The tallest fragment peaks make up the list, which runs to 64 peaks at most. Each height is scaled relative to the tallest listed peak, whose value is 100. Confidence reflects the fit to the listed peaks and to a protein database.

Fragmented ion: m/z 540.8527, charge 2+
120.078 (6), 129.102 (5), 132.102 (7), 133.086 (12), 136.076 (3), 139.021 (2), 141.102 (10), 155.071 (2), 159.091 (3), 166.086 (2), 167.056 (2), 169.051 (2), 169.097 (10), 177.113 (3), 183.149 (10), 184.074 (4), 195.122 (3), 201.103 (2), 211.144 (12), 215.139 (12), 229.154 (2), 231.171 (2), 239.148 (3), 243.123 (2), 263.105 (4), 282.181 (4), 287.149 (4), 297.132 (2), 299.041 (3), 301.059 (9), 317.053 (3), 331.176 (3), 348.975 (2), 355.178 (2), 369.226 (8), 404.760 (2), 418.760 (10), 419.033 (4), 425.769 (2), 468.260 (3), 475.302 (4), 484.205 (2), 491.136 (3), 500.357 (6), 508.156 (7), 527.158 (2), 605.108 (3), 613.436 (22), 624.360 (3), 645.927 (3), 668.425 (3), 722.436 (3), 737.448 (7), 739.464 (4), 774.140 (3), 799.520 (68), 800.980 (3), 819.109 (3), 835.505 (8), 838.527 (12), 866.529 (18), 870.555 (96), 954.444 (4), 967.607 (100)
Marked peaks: y1 +L = 132.102, y2 +V = 231.171, y4 +RI = 500.357, y5 +I = 613.436, y6 +W = 799.520, y7 +A = 870.555, y8 +P = 967.607, b2 +LP = 211.144, b3 +A = 282.181, b4 +W = 468.260, b6 +IR = 737.448, b6++ = 369.226, b7++ +I = 425.769, b8++ +V = 475.302, a2 = 183.149, PA-CO internal = 141.102, PA internal = 169.097, PAW internal = 355.178, PAWIR internal = 624.360, Imm-W = 159.091
Candidates:
- LPAWIRIVL, probability 99%
Taxon: Homo sapiens; Order taken from the database: none

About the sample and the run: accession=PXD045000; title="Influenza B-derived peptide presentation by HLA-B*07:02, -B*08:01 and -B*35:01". Organism of origin: Homo sapiens. Conditions of this sample: strain: C1R.B*07:02; material: B-lymphoblastoid cells; genotype: transfected with HLA-B*07:02; treatment: uninfected; extract: HLA class I peptides immunopurified with W6/32 antibody; fraction: pool 6. Protease: none. What were the spectra measured on? Q Exactive.